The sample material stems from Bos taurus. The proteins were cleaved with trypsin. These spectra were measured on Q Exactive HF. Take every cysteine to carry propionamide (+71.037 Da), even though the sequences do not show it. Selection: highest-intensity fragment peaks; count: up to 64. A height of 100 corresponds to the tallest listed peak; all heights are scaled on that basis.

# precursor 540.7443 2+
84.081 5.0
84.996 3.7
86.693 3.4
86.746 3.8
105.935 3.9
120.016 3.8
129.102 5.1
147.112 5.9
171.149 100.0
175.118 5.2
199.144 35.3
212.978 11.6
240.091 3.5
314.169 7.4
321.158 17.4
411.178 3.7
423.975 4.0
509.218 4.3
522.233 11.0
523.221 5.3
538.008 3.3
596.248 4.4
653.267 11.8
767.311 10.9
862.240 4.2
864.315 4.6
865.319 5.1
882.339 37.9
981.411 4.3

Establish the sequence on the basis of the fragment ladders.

Precursor m/z 540.7443 at 2+ works out to 1079.474 Da neutral mass.

y series, reading in from the C-terminus, initial value water plus a proton (19.018):
y1 147.112: +128.094 = K
y2 321.158: +174.046 = C(+71.04)
y4 509.218: +188.060 = a mass that would fit G + M, or S + T
y5 596.248: +87.030 = S
y6 653.267: +57.019 = G
y7 767.311: +114.044 = N
y8 882.339: +115.028 = D
y9 981.411: +99.072 = V
Going from the last y ion to the whole peptide (MH+): 99.07 = V

The b-ion series, read from the N-terminus, with a start of 1.007 (one proton):
b2 199.144: +198.137 = possibly V + V
b3 314.169: +115.025 = D

Reading, N- to C-terminus: VVDNGS[188.060]CK (unresolved stretches are given as masses).

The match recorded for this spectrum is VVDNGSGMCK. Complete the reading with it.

GM weighs 188.062, for the gap of 188.060.
The whole peptide comes to 1079.474 Da, against 1079.474 measured.

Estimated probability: 99%
Peak identities:
* 84.08 = immonium K-NH3
* 129.10 = y1-H2O
* 147.11 = y1
* 171.15 = a2
* 199.14 = b2
* 314.17 = b3
* 321.16 = y2
* 411.18 = b4-NH3
* 509.22 = y4
* 596.25 = y5
* 653.27 = y6
* 767.31 = y7
* 864.32 = y8-H2O
* 865.32 = y8-NH3
* 882.34 = y8
* 981.41 = y9